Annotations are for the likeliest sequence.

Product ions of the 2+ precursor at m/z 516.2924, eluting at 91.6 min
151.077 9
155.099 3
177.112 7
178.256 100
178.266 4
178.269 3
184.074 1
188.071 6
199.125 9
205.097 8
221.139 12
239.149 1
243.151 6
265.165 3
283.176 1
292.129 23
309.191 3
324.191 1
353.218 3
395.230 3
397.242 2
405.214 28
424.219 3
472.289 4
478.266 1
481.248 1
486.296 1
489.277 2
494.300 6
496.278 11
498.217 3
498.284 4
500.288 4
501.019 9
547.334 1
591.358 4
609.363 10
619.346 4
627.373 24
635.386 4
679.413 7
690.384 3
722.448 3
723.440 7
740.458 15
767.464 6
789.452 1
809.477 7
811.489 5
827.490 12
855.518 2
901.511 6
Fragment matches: 205.10 -> y1+, 292.13 -> y2+, 405.21 -> y3+, 619.35 -> y5+, 690.38 -> y6+, 789.45 -> y7+, 627.37 -> b6+, 740.46 -> b7+, 827.49 -> b8+, 500.29 -> y4-H2O+, 324.19 -> b3-H2O+, 395.23 -> b4-H2O+, 496.28 -> b5-H2O+, 609.36 -> b6-H2O+, 722.45 -> b7-H2O+, 809.48 -> b8-H2O+
Peptide candidates: {"EIVATILSW": "99%"}
PTMs: none
Chemical formula: C49H78N10O14
Calculated monoisotopic mass: 1030.5699 Da
Precursor mass error: +0.3 ppm
Intensity explained: 39%
Taxon: Homo sapiens
Observed mass: 1030.570 Da
Residues the ladder does not order: E1-I2, T5-I6

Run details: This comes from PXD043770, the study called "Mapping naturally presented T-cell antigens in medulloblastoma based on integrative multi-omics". The sample material stems from Homo sapiens. Conditions of this sample: material: brain tumor tissue; clinical group: medulloblastoma; extract: HLA class I immunoprecipitation (W6/32). The peptides under study were measured in the absence of a protease digestion step. Setup: Orbitrap Fusion Lumos, CID.